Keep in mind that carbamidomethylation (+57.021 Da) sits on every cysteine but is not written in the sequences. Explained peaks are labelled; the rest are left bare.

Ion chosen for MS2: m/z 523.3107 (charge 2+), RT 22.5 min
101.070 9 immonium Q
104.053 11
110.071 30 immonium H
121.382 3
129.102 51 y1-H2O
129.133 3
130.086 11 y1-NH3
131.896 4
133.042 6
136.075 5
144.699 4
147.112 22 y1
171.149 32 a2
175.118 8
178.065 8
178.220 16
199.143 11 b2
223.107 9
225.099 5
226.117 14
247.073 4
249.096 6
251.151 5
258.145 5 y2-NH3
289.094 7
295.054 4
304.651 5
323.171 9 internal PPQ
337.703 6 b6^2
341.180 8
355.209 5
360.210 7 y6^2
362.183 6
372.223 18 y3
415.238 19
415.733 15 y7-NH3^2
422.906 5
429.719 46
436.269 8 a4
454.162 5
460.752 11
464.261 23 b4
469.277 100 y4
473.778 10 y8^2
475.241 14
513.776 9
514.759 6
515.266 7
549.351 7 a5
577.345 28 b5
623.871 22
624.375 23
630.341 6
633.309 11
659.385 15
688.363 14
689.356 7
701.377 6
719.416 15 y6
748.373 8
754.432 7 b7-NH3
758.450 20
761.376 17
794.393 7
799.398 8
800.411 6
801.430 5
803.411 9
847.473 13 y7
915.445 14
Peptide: VVQHIPPQK
How sure: 0.99
PTMs: none
Elemental formula: C48H80N14O12
Monoisotopic mass: 1044.6080 Da
Precursor error: -1.1 ppm
Cleavages seen: 7 of 8
Order not fixed by the main ion series: P7-Q8

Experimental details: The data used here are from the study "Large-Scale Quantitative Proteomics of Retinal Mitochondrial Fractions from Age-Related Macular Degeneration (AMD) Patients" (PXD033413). The biological source of the sample is Homo sapiens. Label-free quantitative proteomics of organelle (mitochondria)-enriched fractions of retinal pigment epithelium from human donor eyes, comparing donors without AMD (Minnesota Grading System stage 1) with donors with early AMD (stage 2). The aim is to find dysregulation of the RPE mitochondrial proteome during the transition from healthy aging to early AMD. Sample conditions: material: retinal pigment epithelium, organelle-enriched fraction; clinical group: early AMD (Minnesota Grading System stage 2). Protein cleavage by trypsin. The spectra were recorded on Orbitrap Fusion Lumos.